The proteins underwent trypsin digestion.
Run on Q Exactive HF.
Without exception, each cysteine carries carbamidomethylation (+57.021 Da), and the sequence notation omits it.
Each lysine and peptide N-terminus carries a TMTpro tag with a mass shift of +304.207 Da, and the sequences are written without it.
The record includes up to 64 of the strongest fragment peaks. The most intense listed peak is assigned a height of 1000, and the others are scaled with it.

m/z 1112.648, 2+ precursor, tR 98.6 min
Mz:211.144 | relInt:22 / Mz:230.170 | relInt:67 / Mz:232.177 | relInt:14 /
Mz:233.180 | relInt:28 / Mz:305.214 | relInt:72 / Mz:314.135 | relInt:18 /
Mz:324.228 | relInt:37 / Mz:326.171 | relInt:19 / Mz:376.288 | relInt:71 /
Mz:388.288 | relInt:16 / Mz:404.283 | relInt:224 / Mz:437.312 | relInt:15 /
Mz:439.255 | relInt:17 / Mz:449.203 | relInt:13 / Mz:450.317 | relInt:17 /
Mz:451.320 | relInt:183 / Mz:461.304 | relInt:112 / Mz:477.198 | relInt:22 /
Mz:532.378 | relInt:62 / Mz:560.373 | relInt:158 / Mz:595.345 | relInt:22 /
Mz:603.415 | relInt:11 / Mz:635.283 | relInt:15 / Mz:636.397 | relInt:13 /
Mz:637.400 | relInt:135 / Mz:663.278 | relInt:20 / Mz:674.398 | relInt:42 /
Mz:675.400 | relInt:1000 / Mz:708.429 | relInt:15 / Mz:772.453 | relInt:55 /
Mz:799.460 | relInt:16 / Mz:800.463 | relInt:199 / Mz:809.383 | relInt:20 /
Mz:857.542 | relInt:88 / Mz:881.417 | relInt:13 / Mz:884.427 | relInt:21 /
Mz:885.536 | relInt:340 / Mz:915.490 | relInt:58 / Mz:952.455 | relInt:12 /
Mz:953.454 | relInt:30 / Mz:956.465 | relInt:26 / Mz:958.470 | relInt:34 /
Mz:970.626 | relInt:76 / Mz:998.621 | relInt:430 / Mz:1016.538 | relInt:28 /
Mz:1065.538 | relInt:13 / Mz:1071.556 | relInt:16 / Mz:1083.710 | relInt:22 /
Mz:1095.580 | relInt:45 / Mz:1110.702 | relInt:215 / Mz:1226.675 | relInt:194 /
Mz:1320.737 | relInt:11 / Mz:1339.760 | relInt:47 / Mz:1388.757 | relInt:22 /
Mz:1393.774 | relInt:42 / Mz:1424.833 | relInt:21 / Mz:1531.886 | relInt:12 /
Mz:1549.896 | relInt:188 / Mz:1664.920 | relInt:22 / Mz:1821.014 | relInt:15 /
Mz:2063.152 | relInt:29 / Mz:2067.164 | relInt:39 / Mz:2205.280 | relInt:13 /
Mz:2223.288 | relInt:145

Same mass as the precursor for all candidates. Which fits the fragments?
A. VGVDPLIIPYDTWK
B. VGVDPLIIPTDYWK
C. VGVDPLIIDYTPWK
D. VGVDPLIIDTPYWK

VGVDPLIIPTDYWK, option B.

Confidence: 0.99
Peak annotations: 211.144 [internal PL] | 305.214 [cleaved tag] | 314.135 [internal PTD] | 324.228 [internal PLI] | 326.171 [internal DPL] | 376.288 [a1] | 404.283 [b1] | 437.312 [internal PLII] | 439.255 [internal DPLI] | 451.320 [y1] | 461.304 [b2] | 477.198 [internal PTDY] | 532.378 [a3] | 560.373 [b3] | 637.400 [y2] | 663.278 [internal PTDYW] | 675.400 [b4] | 772.453 [b5] | 800.463 [y3] | 857.542 [a6] | 885.536 [b6] | 915.490 [y4] | 970.626 [a7] | 998.621 [b7] | 1016.538 [y5] | 1095.580 [y6-H2O] | 1226.675 [y7] | 1339.760 [y8] | 1424.833 [b11] | 1531.886 [y10-H2O] | 1549.896 [y10] | 1664.920 [y11] | 1821.014 [y13]